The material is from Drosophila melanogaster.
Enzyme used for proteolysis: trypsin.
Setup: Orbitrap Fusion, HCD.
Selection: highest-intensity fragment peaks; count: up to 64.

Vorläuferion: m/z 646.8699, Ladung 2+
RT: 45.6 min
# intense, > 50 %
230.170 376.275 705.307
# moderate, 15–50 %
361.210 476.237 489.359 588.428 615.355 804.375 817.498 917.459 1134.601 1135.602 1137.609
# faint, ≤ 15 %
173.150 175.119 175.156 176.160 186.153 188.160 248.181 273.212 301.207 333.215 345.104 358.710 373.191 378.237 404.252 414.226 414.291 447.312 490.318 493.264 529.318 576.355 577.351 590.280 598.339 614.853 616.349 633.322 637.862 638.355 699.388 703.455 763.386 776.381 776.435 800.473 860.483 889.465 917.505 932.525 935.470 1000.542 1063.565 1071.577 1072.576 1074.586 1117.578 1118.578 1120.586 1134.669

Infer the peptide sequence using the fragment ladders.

The precursor is at m/z 646.8699, its charge is 2+, and its neutral mass is 1291.725 Da.

Take water plus a proton (19.018) as the start and read the y series from the C-terminus:
y1 376.275: +357.257 = K(+229.16)
y2 489.359: +113.084 = L/I
y3 588.428: +99.069 = V
y4 703.455: +115.027 = D
y5 817.498: +114.043 = N
y6 932.525: +115.027 = D
Subtracting the last y ion from MH+: 360.21 = M with the terminal +229.16

Here is the b series, read from the N-terminus and starting from a proton (1.007):
b1 361.210: +360.203 = M with the terminal +229.16
b2 476.237: +115.027 = D
b3 590.280: +114.043 = N
b4 705.307: +115.027 = D
b5 804.375: +99.068 = V
b6 917.459: +113.084 = L/I
From the last b ion to the whole peptide (MH+ - H2O): 357.26 = K(+229.16)

Matched peptide: (tmt)-MDNDVIK(tmt). Calculated mass: 1291.721 Da. The masses do not tell L from I, so that choice is not read from the ladders.

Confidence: high, 99%
Fragment annotation:
whole tag 230.170
a1+ 333.215
internal DND 345.104
b1+ 361.210
y1+ 376.275
b2+ 476.237
y2+ 489.359
y3+ 588.428
b3+ 590.280
p-H2O++ 637.862
p-NH3++ 638.355
y4+ 703.455
b4+ 705.307
a5+ 776.381
y5-NH3+ 800.473
b5+ 804.375
y5+ 817.498
a6+ 889.465
b6+ 917.459
y6+ 932.525